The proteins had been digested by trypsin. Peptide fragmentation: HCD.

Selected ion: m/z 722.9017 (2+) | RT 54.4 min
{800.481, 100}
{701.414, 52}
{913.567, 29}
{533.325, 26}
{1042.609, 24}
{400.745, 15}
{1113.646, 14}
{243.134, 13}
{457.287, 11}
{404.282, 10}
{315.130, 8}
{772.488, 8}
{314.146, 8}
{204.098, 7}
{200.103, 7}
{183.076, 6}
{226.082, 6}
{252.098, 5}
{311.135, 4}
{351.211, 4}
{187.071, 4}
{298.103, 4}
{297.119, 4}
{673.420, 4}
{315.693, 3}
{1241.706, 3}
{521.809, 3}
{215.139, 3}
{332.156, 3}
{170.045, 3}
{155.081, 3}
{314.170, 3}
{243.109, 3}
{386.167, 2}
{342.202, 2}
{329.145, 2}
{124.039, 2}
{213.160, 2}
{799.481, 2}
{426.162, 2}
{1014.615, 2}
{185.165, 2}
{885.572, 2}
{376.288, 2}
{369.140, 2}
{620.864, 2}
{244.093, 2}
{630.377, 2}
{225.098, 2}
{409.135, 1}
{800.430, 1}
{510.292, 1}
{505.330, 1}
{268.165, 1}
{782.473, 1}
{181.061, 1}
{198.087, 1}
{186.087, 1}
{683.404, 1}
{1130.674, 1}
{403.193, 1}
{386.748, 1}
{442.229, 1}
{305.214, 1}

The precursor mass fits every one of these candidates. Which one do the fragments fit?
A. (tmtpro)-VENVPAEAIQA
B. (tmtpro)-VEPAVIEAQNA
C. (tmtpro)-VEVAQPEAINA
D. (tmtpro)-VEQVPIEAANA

(B)
How many b and y ions does each candidate match? 2 for A, 12 for B, 4 for C and 4 for D.

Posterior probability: 0.99
Annotated peaks:
internal VI-CO	185.17
y2-H2O	186.09
y2-NH3	187.07
internal AQ	200.10
y2	204.10
internal VI	213.16
internal IE-CO	215.14
internal QN	243.11
internal IE	243.13
internal PAV	268.17
whole tag	305.21
internal EAQ-H2O	311.14
y3-H2O	314.15
internal IEA	314.17
y3-NH3	315.13
internal EAQ	329.15
y3	332.16
internal VIE	342.20
a1	376.29
y4-NH3	386.17
y4	403.19
b1	404.28
internal IEAQ	442.23
a2	505.33
internal PAVIE	510.29
b2	533.33
b3	630.38
a4	673.42
b4-H2O	683.40
b4	701.41
a5	772.49
b5-H2O	782.47
b5	800.48
a6	885.57
b6	913.57
a7	1014.62
b7	1042.61
b8	1113.65
b9	1241.71